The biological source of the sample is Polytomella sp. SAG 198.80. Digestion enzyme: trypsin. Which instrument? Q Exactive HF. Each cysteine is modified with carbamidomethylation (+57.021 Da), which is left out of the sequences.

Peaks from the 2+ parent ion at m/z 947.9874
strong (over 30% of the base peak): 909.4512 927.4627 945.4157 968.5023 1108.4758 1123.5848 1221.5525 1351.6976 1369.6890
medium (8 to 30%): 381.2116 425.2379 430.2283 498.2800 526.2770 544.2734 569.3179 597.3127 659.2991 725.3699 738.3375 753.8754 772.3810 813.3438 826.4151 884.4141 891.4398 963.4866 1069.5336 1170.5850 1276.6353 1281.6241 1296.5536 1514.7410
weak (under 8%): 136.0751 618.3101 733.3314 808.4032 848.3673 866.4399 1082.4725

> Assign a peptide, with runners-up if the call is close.
LGAFHAQTTPVIDYYAK
How sure: confident, 99%

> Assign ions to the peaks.
- Imm-Y, 136.0751
- y3, 381.2116
- int(PVID), 425.2379
- a5, 498.2800
- b5, 526.2770
- y4, 544.2734
- a6, 569.3179
- b6, 597.3127
- y5, 659.2991
- b7, 725.3699
- y13++, 753.8754
- y6, 772.3810
- b8-H2O, 808.4032
- b8, 826.4151
- y16++, 891.4398
- b9-H2O, 909.4512
- b9, 927.4627
- y8, 968.5023
- y9, 1069.5336
- b11, 1123.5848
- y10, 1170.5850
- y11-NH3, 1281.6241
- b13, 1351.6976
- y12, 1369.6890
- b14, 1514.7410

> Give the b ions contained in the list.
b5, b6, b7, b8, b9, b11, b13 and b14.

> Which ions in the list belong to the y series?
y3, y4, y5, y6, y8, y9, y10, y12, y13 and y16.

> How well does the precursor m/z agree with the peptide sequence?
Error in ppm: -1.2 (calculated m/z 947.9885).